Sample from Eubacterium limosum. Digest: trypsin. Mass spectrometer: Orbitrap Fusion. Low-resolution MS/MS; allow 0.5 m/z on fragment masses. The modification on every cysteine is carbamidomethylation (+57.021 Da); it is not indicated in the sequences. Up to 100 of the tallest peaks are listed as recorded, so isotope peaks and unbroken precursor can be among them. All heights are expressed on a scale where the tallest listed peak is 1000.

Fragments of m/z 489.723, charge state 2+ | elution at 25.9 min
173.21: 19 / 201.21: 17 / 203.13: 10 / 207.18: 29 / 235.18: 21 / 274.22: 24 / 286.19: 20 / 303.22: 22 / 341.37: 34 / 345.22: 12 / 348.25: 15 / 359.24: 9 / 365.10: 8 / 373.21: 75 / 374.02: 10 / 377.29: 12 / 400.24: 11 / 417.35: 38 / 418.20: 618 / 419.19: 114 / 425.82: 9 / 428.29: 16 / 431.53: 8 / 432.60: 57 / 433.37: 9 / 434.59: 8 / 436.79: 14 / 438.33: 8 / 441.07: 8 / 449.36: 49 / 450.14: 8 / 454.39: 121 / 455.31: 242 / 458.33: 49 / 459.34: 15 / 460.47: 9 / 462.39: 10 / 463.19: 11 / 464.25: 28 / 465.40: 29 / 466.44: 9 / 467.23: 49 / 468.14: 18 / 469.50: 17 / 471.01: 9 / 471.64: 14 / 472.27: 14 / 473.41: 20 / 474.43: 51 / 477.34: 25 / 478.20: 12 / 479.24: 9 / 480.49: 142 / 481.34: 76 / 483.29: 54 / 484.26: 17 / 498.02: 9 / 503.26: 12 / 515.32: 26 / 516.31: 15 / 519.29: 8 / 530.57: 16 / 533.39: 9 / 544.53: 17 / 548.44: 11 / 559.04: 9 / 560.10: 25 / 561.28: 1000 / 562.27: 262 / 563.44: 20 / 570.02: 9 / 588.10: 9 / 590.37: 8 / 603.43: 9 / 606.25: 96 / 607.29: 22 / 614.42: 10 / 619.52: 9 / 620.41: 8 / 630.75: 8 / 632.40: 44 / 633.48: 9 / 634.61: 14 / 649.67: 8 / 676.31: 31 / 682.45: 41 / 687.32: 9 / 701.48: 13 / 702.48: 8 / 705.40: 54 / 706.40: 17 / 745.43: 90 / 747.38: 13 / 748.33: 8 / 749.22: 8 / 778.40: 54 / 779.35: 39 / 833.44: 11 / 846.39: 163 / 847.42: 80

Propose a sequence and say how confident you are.
AMAVGMDAVN, probability 0.99

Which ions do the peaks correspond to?
b6 at 561.28 | y4 at 418.20 | b6 isotope at 562.27 | b9 at 846.39 | prec-H2O^2+ at 480.49 | y4 isotope at 419.19 | y6 at 606.25 | b9 isotope at 847.42 | b4 at 373.21 | y7 at 705.40 | b7 at 676.31 | b3 at 274.22 | y3 at 303.22 | y6 isotope at 607.29 | y3-NH3 at 286.19 | y7 isotope at 706.40 | b4 isotope at 374.02

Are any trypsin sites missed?
Zero.

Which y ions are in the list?
y3, y4, y6 and y7.

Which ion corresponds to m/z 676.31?
The peak at m/z 676.31 is b7: the first 7 residues (AMAVGMD), charge 1+.